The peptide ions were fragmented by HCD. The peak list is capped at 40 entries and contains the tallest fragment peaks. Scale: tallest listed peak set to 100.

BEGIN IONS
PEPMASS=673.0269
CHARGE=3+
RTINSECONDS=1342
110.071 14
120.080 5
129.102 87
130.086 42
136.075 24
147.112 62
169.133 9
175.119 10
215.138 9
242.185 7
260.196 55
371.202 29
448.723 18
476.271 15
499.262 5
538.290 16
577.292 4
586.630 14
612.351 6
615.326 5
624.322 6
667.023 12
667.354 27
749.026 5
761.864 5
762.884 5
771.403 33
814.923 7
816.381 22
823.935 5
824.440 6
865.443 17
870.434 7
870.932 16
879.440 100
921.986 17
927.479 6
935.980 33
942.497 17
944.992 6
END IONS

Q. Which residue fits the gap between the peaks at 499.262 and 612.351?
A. Measured gap 113.089 versus residue mass 113.084: a match to leucine or isoleucine (L/I).

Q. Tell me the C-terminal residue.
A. K, that is, lysine.

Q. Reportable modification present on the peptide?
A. No, there is none to report.

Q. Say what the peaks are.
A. y_1 = 147.112, y_2 = 260.196, y_4 = 476.271, y_9++ = 538.290, y_14++ = 823.935, b_3 = 371.202, b_4 = 499.262, b_5 = 612.351, b_8 = 942.497, b_13++ = 771.403, b_14++ = 814.923, b_15++ = 879.440, b_16++ = 935.980, y_1-H2O = 129.102, y_1-NH3 = 130.086, y_2-H2O = 242.185, y_16-H2O++ = 921.986, b_2-NH3++ = 120.080, b_13-NH3++ = 762.884, b_15-H2O++ = 870.434, b_15-NH3++ = 870.932, precursor-H2O+++ = 667.023, precursor-NH3+++ = 667.354, y_14++ 13C = 824.440

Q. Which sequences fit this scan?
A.
- RVDQLKSDQSRLDSELK (confident, 99%)